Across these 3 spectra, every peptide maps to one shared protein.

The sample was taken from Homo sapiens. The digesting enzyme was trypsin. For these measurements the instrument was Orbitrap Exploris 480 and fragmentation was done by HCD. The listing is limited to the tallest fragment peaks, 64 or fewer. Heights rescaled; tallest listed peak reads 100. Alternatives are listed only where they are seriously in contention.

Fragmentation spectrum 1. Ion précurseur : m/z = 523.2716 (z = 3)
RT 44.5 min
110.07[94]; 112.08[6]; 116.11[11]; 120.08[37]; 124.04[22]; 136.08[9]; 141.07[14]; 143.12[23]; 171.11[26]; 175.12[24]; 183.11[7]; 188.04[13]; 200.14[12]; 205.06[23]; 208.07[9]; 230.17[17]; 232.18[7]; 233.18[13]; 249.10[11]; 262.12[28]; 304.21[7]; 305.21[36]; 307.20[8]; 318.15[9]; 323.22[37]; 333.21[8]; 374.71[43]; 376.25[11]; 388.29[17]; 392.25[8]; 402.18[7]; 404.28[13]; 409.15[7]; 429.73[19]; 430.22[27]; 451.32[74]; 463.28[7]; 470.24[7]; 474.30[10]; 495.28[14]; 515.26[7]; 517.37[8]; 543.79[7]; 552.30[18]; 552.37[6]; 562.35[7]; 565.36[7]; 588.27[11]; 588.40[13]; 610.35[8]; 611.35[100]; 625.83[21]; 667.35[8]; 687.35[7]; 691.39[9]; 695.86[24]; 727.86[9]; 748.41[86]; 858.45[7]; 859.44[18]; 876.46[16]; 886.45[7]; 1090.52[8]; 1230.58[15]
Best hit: LGM(ox)FNIQHC(cam)K(tmtpro), 99%
Marked peaks:
110.07[94] <imm. H>; 112.08[6] <?>; 116.11[11] <?>; 120.08[37] <imm. F>; 124.04[22] <?>; 136.08[9] <?>; 141.07[14] <?>; 143.12[23] <a_2>; 171.11[26] <b_2>; 175.12[24] <?>; 183.11[7] <?>; 188.04[13] <?>; 200.14[12] <?>; 205.06[23] <int GM(ox)>; 208.07[9] <?>; 230.17[17] <?>; 232.18[7] <?>; 233.18[13] <?>; 249.10[11] <?>; 262.12[28] <int FN>; 304.21[7] <?>; 305.21[36] <whole tag>; 307.20[8] <?>; 318.15[9] <b_3>; 323.22[37] <?>; 333.21[8] <?>; 374.71[43] <y_3++>; 376.25[11] <?>; 388.29[17] <?>; 392.25[8] <?>; 402.18[7] <?>; 404.28[13] <?>; 409.15[7] <int M(ox)FN>; 429.73[19] <?>; 430.22[27] <y_4-NH3++>; 451.32[74] <y_1>; 463.28[7] <?>; 470.24[7] <?>; 474.30[10] <?>; 495.28[14] <y_5++>; 515.26[7] <b_5-CH4SO>; 517.37[8] <?>; 543.79[7] <y_6-NH3++>; 552.30[18] <y_6++>; 552.37[6] <?>; 562.35[7] <?>; 565.36[7] <?>; 588.27[11] <?>; 588.40[13] <?>; 610.35[8] <?>; 611.35[100] <y_2>; 625.83[21] <y_7++>; 667.35[8] <?>; 687.35[7] <?>; 691.39[9] <?>; 695.86[24] <y_9-CH4SO++>; 727.86[9] <y_9++>; 748.41[86] <y_3>; 858.45[7] <y_4-H2O>; 859.44[18] <y_4-NH3>; 876.46[16] <y_4>; 886.45[7] <?>; 1090.52[8] <?>; 1230.58[15] <?>

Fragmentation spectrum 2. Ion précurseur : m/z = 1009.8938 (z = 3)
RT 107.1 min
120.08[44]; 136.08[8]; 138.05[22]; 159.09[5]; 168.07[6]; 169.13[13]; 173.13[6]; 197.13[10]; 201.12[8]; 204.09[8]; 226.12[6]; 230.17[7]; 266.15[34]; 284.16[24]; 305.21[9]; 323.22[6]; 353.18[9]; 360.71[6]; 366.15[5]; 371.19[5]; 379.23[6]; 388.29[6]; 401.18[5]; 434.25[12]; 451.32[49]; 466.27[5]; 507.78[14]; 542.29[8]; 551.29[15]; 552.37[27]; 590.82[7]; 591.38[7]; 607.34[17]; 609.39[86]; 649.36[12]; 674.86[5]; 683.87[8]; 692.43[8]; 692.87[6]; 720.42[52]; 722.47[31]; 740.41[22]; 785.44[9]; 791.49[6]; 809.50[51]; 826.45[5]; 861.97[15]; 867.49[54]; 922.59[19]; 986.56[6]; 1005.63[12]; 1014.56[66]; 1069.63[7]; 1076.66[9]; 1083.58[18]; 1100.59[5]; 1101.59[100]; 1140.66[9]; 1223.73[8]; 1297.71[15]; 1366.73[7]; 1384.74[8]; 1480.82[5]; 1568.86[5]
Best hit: (tmtpro)-STNIFFSPVSIATAFAM(ox)LSLGTK(tmtpro), 99%
Marked peaks:
120.08[44] <imm. F>; 136.08[8] <?>; 138.05[22] <?>; 159.09[5] <?>; 168.07[6] <?>; 169.13[13] <int PV-CO>; 173.13[6] <int SI-CO>; 197.13[10] <int PV>; 201.12[8] <int SI>; 204.09[8] <?>; 226.12[6] <?>; 230.17[7] <?>; 266.15[34] <int SPV-H2O>; 284.16[24] <int SPV>; 305.21[9] <whole tag>; 323.22[6] <?>; 353.18[9] <?>; 360.71[6] <?>; 366.15[5] <int FAM(ox)>; 371.19[5] <int SPVS>; 379.23[6] <?>; 388.29[6] <?>; 401.18[5] <?>; 434.25[12] <?>; 451.32[49] <y_1>; 466.27[5] <?>; 507.78[14] <?>; 542.29[8] <?>; 551.29[15] <?>; 552.37[27] <y_2>; 590.82[7] <?>; 591.38[7] <y_3-H2O>; 607.34[17] <b_3>; 609.39[86] <y_3>; 649.36[12] <?>; 674.86[5] <?>; 683.87[8] <?>; 692.43[8] <a_4>; 692.87[6] <?>; 720.42[52] <b_4>; 722.47[31] <y_4>; 740.41[22] <?>; 785.44[9] <?>; 791.49[6] <y_5-H2O>; 809.50[51] <y_5>; 826.45[5] <?>; 861.97[15] <?>; 867.49[54] <b_5>; 922.59[19] <y_6>; 986.56[6] <a_6>; 1005.63[12] <y_7-CH4SO>; 1014.56[66] <b_6>; 1069.63[7] <y_7>; 1076.66[9] <y_8-CH4SO>; 1083.58[18] <b_7-H2O>; 1100.59[5] <?>; 1101.59[100] <b_7>; 1140.66[9] <y_8>; 1223.73[8] <y_9-CH4SO>; 1297.71[15] <b_9>; 1366.73[7] <b_10-H2O>; 1384.74[8] <b_10>; 1480.82[5] <?>; 1568.86[5] <b_12>

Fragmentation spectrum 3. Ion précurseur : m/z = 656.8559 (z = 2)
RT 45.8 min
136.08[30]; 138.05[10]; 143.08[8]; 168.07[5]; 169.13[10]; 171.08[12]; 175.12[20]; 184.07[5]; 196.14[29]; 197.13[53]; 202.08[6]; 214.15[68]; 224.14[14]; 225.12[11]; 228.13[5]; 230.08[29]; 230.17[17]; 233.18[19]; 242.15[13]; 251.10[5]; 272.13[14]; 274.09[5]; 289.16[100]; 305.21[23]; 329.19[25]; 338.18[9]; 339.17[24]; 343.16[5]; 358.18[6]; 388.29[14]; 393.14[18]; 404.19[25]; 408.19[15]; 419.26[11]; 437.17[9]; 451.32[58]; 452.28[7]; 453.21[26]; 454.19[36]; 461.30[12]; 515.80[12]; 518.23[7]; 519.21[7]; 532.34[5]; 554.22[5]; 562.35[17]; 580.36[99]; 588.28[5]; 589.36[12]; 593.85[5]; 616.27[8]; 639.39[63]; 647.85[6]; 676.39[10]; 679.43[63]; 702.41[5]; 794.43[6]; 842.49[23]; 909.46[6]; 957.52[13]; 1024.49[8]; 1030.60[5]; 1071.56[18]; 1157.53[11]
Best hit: QINDYVEK(tmtpro), 99%
Marked peaks:
136.08[30] <imm. Y>; 138.05[10] <?>; 143.08[8] <?>; 168.07[5] <?>; 169.13[10] <?>; 171.08[12] <?>; 175.12[20] <?>; 184.07[5] <?>; 196.14[29] <?>; 197.13[53] <?>; 202.08[6] <int ND-CO>; 214.15[68] <a_2>; 224.14[14] <b_2-H2O>; 225.12[11] <b_2-NH3>; 228.13[5] <int IN>; 230.08[29] <int ND>; 230.17[17] <?>; 233.18[19] <?>; 242.15[13] <b_2>; 251.10[5] <?>; 272.13[14] <?>; 274.09[5] <?>; 289.16[100] <?>; 305.21[23] <whole tag>; 329.19[25] <?>; 338.18[9] <b_3-H2O>; 339.17[24] <b_3-NH3>; 343.16[5] <int IND>; 358.18[6] <?>; 388.29[14] <?>; 393.14[18] <int NDY>; 404.19[25] <?>; 408.19[15] <?>; 419.26[11] <?>; 437.17[9] <?>; 451.32[58] <y_1>; 452.28[7] <?>; 453.21[26] <b_4-H2O>; 454.19[36] <b_4-NH3>; 461.30[12] <?>; 515.80[12] <?>; 518.23[7] <?>; 519.21[7] <?>; 532.34[5] <?>; 554.22[5] <?>; 562.35[17] <y_2-H2O>; 580.36[99] <y_2>; 588.28[5] <?>; 589.36[12] <?>; 593.85[5] <?>; 616.27[8] <b_5-H2O>; 639.39[63] <?>; 647.85[6] <precursor-H2O++>; 676.39[10] <?>; 679.43[63] <y_3>; 702.41[5] <?>; 794.43[6] <?>; 842.49[23] <y_4>; 909.46[6] <?>; 957.52[13] <y_5>; 1024.49[8] <?>; 1030.60[5] <?>; 1071.56[18] <y_6>; 1157.53[11] <?>

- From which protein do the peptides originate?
  Alpha-1-antitrypsin (SERPINA1, P01009).

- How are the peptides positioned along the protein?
  STNIFFSPVSIATAFAMLSLGTK (71-93), QINDYVEK (180-187), LGMFNIQHCK (248-257).

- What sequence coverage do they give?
  They cover 10% of the protein, 41 of its 418 residues.